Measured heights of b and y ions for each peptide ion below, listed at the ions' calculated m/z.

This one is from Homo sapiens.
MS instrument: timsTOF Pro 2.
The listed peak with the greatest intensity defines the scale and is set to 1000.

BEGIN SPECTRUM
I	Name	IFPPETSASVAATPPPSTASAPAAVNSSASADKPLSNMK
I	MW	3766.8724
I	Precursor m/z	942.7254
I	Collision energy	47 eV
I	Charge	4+
Mass;Int.;Ion
261.160;514;b2
392.196;322;y3
409.234;486;y7^2
479.228;486;y4
502.266;685;y9^2
545.782;630;y10^2
581.300;418;y11^2
624.816;685;y12^2
668.332;75;y13^2
685.356;390;b6
689.365;363;y6
725.354;425;y14^2
772.388;1000;b7
810.406;247;y16^2
817.460;452;y7
843.425;562;b8
894.451;493;y18^2
930.457;431;b9
932.487;500;y8
973.486;555;y20^2
1003.524;473;y9
1009.005;548;y21^2
1029.525;322;b10
1090.556;356;y10
1100.562;294;b11
1103.044;541;y23^2
1151.571;692;y24^2
1161.593;507;y11
1171.599;445;b12
1200.097;390;y25^2
1248.624;431;y26^2
1248.625;534;y12
1272.647;356;b13
1299.147;555;y27^2
1334.666;425;y28^2
1369.700;315;b14
1449.700;541;y14
1650.837;329;b17
END SPECTRUM

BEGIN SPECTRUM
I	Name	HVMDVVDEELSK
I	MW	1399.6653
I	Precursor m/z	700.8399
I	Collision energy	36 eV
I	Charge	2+
Mass;Int.;Ion
234.145;609;y2
237.135;689;b2
796.366;747;b7
819.409;529;y7
925.408;333;b8
1033.505;712;y9
1054.451;506;b9
1164.545;1000;y10
END SPECTRUM

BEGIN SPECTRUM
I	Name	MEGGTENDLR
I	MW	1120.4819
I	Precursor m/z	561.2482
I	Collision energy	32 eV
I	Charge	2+
Mass;Int.;Ion
261.090;236;b2
288.203;129;y2
403.230;294;y3
517.273;131;y4
646.315;197;y5
747.363;270;y6
804.385;150;y7
834.293;197;b8
861.406;1000;y8
990.449;121;y9
END SPECTRUM